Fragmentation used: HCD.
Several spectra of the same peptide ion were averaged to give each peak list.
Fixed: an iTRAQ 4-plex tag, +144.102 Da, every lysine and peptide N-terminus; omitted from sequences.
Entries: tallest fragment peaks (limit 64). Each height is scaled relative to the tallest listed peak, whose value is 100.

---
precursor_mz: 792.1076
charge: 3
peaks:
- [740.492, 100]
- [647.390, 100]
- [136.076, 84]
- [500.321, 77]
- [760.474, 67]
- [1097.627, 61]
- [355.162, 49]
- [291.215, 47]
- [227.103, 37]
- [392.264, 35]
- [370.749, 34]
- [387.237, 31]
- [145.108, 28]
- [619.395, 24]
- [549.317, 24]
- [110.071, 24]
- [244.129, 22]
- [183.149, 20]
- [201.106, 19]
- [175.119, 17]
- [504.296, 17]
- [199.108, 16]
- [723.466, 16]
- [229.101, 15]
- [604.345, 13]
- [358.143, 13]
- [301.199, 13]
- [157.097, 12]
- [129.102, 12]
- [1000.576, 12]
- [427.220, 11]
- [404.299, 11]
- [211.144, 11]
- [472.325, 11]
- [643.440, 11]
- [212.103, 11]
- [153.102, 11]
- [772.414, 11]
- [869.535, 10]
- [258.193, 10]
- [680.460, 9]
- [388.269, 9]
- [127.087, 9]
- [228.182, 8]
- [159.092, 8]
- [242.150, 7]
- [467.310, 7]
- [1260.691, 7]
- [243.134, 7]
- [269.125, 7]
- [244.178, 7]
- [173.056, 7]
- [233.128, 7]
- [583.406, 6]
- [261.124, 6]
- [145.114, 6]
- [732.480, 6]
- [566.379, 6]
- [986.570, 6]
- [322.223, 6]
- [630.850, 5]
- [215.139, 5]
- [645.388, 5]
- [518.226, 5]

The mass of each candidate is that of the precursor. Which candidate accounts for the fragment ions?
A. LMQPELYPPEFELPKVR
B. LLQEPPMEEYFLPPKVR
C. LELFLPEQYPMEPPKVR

LELFLPEQYPMEPPKVR (C). Ion types: b and y; matched: 4 for A, 6 for B and 17 for C.

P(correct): 99%
Explained peaks: immonium Y (136.08), whole tag (145.11), y(1)+ (175.12), internal-LP-CO (183.15), internal-PE-CO (199.11), internal-PM-CO (201.11), internal-LP (211.14), internal-EL-CO (215.14), internal-PE (227.10), internal-PM (229.10), internal-YP-CO (233.13), internal-EL (243.13), b(1)+ (258.19), internal-YP (261.12), y(4)++ (322.22), internal-PEQ (355.16), internal-PME (358.14), y(5)++ (370.75), b(2)+ (387.24), internal-PPK (467.31), a(3)+ (472.33), b(3)+ (500.32), internal-PEQY (518.23), y(8)++ (549.32), internal-PPKV (566.38), a(4)+ (619.40), y(9)++ (630.85), y(4)+ (643.44), b(4)+ (647.39), y(5)-NH3+ (723.47), a(5)+ (732.48), y(5)+ (740.49), b(5)+ (760.47), y(6)+ (869.54), b(7)+ (986.57), y(7)+ (1000.58), y(8)+ (1097.63), y(9)+ (1260.69)